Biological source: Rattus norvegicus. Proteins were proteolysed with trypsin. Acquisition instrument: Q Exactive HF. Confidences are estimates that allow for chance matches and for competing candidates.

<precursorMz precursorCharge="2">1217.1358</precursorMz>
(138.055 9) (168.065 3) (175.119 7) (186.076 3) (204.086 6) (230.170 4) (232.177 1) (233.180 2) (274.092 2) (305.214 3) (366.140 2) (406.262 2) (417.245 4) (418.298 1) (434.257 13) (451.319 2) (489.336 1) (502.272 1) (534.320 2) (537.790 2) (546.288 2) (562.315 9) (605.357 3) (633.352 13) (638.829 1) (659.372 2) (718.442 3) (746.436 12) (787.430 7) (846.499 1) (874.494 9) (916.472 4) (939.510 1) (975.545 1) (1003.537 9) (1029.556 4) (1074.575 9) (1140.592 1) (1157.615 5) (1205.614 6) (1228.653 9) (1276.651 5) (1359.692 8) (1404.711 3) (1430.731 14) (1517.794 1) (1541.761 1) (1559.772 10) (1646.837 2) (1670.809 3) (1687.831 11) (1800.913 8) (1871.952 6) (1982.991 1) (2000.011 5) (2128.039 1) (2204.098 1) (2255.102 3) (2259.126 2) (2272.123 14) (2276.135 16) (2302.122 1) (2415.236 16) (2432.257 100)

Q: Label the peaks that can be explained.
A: y1 at 175.119, y3 at 417.245, y4 at 546.288, y5 at 659.372, y6 at 787.430, y7 at 916.472, y8 at 1029.556, y9 at 1157.615, y10 at 1228.653, y11 at 1359.692, y12 at 1430.731, y13 at 1559.772, y14 at 1687.831, y15 at 1800.913, y16 at 1871.952, y17 at 2000.011, b1 at 434.257, b2 at 562.315, b3 at 633.352, b4 at 746.436, b5 at 874.494, b6 at 1003.537, b7 at 1074.575, b8 at 1205.614, b9 at 1276.651, b10 at 1404.711, b11 at 1517.794, b12 at 1646.837, y9-17 at 1140.592, y13-18 at 1541.761, y14-17 at 1670.809, y17-17 at 1982.991, a1 at 406.262, a2 at 534.320, a3 at 605.357, a4 at 718.442, a5 at 846.499, a6 at 975.545, tag ion at 305.214

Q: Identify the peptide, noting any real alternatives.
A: [TMTpro]-EQALQEAMAQLEQLELER
Estimated confidence: confident, 99%

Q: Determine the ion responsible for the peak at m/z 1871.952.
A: m/z 1871.952 corresponds to y16, i.e. the last 16 residues (ALQEAMAQLEQLELER), charge 1+.

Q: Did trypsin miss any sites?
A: Count: 0.

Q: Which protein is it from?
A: Switching B-cell complex subunit SWAP70 (Swap70, D3ZRE7), residues 529 to 546.